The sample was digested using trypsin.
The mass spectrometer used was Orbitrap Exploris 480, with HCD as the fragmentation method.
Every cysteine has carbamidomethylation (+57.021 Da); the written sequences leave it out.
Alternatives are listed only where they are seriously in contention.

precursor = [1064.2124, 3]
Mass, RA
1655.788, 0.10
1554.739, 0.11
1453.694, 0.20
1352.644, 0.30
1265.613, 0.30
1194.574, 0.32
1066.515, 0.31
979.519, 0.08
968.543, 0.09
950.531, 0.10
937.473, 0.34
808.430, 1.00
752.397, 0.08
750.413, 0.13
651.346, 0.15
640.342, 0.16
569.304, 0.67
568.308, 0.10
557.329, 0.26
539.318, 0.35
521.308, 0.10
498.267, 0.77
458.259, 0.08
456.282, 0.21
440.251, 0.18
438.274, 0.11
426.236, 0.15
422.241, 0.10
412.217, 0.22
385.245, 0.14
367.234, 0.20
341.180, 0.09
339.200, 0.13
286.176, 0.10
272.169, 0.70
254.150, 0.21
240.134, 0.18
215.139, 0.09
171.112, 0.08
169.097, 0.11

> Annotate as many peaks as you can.
int. PA at 169.097, b2+ at 171.112, int. TI at 215.139, int. AAP at 240.134, b3-H2O+ at 254.150, y2+ at 272.169, int. TIA at 286.176, int. PAAV at 339.200, int. ATPA at 341.180, b4-H2O+ at 367.234, b4+ at 385.245, int. PATAA at 412.217, int. PAAVS at 426.236, b5-H2O+ at 438.274, b5+ at 456.282, y4+ at 498.267, b6-H2O+ at 539.318, b6+ at 557.329, y5+ at 569.304, y6+ at 640.342, y8+ at 808.430, y9+ at 937.473, b11-H2O+ at 950.531, b11+ at 968.543, y10+ at 1066.515, y11+ at 1194.574, y12+ at 1265.613, y13+ at 1352.644, y14+ at 1453.694, y15+ at 1554.739, y16+ at 1655.788

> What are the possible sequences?
#1 AVTIATPATAAPAAVSAATTTSAQEEPAAAPEPR, 0.99

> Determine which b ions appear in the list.
b2, b4, b5, b6 and b11.

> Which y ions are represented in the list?
y2, y4, y5, y6, y8, y9, y10, y11, y12, y13, y14, y15 and y16.